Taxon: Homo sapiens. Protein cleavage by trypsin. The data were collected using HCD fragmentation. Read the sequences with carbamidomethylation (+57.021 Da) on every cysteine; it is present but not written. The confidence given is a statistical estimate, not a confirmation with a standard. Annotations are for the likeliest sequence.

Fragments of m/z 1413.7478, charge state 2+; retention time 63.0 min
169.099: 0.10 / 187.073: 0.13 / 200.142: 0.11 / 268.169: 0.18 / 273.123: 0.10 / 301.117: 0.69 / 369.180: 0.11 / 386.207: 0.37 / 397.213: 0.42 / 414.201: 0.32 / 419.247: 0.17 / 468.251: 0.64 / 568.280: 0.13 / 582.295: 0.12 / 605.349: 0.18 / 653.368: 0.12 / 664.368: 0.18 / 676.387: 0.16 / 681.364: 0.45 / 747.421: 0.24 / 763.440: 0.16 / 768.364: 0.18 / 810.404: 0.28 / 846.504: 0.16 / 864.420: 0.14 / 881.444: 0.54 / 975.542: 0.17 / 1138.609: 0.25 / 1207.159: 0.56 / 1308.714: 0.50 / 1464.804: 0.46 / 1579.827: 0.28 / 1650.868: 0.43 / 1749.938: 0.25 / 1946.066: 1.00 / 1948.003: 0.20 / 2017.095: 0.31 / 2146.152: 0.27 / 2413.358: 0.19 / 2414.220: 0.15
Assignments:
  1946.066 y19
  301.117 b3
  468.251 int(PAVEA)
  1207.159 y24^2+
  881.444 b9
  1308.714 y12
  1464.804 y14
  681.364 b7
  1650.868 y16
  397.213 int(PAVE)
  386.207 a4
  414.201 b4
  2017.095 y20
  810.404 b8
  1579.827 y15
  2146.152 y21
  1749.938 y17
  1138.609 y10
  747.421 y7
  605.349 y5
  268.169 int(PAV)
  419.247 y3
  975.542 y9
  676.387 y6
  846.504 y8
  864.420 b9-NH3
  187.073 b2
  653.368 a7
  582.295 b6
  169.099 int(PA)
  273.123 a3
Peptide call: GENIPAVEAPVVADGVGLYEVAASVIMR 99%
Modifications: none | Precursor error: +6.3 ppm | Bonds covered: 19 of 27 | Protein match: Butyrophilin subfamily 3 member A2 (BTN3A2, P78410) | Species: Homo sapiens